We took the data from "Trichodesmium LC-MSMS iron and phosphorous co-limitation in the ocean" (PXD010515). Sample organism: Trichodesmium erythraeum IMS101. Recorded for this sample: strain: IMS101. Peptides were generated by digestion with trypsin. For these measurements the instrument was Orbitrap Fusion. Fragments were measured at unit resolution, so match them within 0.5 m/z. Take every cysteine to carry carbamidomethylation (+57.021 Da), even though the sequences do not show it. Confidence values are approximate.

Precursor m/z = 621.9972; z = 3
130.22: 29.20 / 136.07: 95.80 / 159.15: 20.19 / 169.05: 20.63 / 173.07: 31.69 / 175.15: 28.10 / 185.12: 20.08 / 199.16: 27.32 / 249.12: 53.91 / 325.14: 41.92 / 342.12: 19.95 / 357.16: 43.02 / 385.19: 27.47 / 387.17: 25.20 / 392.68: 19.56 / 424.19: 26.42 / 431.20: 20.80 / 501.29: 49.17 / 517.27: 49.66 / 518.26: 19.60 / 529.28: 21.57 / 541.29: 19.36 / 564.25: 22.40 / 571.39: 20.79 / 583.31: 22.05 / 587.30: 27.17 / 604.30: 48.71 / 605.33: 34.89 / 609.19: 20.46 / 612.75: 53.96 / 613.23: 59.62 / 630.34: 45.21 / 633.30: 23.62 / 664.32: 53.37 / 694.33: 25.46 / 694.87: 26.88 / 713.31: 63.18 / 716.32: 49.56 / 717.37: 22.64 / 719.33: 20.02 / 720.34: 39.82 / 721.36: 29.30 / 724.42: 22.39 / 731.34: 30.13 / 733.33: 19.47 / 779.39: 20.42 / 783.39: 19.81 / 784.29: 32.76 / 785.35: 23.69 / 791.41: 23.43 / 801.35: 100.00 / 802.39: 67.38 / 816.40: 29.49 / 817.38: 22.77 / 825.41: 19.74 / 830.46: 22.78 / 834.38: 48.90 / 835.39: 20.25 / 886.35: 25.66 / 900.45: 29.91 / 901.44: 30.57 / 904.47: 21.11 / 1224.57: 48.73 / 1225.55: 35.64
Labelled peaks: 175.15 (y1 +R), 501.29 (y4 +PQT), 664.32 (y5 +Y), 801.35 (y6 +H), 900.45 (y7 +V), 564.25 (y9^2 +NL), 1224.57 (y10 +P), 613.23 (y10^2), 694.33 (y11^2 +Y), 731.34 (b12^2), 387.17 (y3-17), 783.39 (y6-18), 719.33 (b6-18), 249.12 (a2), 136.07 (Imm-Y), 1225.55 (y10+i)
Rank 1: YLTVYPNLVHYPQTR
Match confidence: 99%
Molecular formula: C88H130N22O23
Calculated monoisotopic mass: 1862.9679 Da
Precursor mass error: +1.0 ppm
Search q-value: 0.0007